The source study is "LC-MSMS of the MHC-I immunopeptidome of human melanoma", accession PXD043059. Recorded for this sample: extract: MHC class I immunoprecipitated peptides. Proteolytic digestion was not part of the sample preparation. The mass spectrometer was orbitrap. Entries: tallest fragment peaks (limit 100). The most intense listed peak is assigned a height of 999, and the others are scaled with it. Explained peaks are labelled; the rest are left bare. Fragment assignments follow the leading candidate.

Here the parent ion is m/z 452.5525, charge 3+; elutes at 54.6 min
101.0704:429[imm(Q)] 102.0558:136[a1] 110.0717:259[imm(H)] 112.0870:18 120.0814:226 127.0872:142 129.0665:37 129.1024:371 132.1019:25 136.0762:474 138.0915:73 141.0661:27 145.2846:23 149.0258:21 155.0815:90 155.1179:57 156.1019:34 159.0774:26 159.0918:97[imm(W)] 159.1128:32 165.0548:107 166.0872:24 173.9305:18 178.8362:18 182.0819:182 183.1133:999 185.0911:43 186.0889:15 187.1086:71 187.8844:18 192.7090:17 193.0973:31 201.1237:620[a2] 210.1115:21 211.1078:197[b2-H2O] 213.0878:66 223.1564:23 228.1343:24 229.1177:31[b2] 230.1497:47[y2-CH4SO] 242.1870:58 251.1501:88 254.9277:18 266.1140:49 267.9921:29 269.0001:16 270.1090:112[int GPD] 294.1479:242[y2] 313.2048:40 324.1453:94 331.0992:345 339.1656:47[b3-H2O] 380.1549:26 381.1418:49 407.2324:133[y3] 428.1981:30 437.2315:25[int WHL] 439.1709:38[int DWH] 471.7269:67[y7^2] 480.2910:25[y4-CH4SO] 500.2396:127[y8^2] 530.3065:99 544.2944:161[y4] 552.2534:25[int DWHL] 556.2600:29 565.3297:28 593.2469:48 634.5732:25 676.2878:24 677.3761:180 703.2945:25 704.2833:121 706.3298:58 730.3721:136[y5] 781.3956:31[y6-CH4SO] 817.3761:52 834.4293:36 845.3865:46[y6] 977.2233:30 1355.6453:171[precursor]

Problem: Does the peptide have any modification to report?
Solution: Yes. What should be reported: oxidation on M11.

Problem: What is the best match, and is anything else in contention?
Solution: EVQGPDWHLKM[Oxidation] [99%]

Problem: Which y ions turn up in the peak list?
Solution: y2, y3, y4, y5, y6, y7 and y8.

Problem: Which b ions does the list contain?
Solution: b2.

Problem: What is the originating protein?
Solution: Neuroblast differentiation-associated protein AHNAK (AHNAK, Q09666), residues 867 to 877.